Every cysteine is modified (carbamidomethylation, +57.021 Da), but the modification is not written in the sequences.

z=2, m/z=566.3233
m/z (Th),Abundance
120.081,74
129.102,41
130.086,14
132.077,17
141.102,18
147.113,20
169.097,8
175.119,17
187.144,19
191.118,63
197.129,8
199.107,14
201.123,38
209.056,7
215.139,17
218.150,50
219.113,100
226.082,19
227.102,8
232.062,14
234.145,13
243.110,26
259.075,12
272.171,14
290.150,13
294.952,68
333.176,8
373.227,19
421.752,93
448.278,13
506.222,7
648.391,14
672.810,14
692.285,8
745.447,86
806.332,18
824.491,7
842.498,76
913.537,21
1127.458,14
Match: FAAPPTVTISK [99%]
Modified residues: none; Monoisotopic mass: 1130.6336 Da; Mass error: -1.3 ppm; Intensity explained: 71%; Backbone bonds with an ion: 7 of 10; Protein: Gamma-aminobutyric acid receptor subunit alpha-6 (GABRA6, Q16445); Organism: Homo sapiens; Order taken from the database: F1-A2, T6-V7, T8-I9
Fragment assignments:
m/z 120.081: F immonium
m/z 129.102: y1-H2O
m/z 130.086: y1-NH3
m/z 141.102: int AP-CO
m/z 147.113: y1
m/z 169.097: int AP
m/z 187.144: int TI-CO
m/z 191.118: a2
m/z 197.129: int TI-H2O
m/z 199.107: int PT
m/z 201.123: int TV
m/z 215.139: int TI
m/z 219.113: b2
m/z 234.145: y2
m/z 290.150: b3
m/z 373.227: y7++
m/z 421.752: y8++
m/z 448.278: y4
m/z 648.391: y6
m/z 745.447: y7
m/z 824.491: y8-H2O
m/z 842.498: y8
m/z 913.537: y9

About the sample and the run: Sample: Homo sapiens. Precursors were fragmented using HCD.